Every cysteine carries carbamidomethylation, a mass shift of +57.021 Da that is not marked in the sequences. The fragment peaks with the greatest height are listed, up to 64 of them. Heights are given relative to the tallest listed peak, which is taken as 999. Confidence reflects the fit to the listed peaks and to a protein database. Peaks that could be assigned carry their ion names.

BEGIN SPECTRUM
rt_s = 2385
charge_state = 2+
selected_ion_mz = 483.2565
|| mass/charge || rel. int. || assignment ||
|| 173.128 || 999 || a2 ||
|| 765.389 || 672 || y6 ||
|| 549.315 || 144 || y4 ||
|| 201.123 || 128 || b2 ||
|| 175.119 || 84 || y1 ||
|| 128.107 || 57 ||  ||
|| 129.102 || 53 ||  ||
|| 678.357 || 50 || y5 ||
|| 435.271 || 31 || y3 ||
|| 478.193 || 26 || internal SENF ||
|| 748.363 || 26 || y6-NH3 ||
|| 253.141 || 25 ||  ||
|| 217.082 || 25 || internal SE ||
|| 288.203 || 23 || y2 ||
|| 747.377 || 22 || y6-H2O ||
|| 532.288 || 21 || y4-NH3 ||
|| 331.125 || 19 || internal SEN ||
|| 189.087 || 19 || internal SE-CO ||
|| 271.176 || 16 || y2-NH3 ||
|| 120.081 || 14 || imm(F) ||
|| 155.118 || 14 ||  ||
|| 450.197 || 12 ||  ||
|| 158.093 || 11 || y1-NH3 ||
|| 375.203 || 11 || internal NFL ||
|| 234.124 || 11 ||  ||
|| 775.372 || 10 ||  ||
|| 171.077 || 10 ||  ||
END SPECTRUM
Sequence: TVSENFLR [high]
Modified residues: none | Calculated monoisotopic mass: 964.4978 Da | Intensity explained: 92% | Protein: Neuronal membrane glycoprotein M6-a (GPM6A, P51674) | Organism: Homo sapiens

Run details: The sample was prepared from Homo sapiens. Ion dissociation was performed by HCD.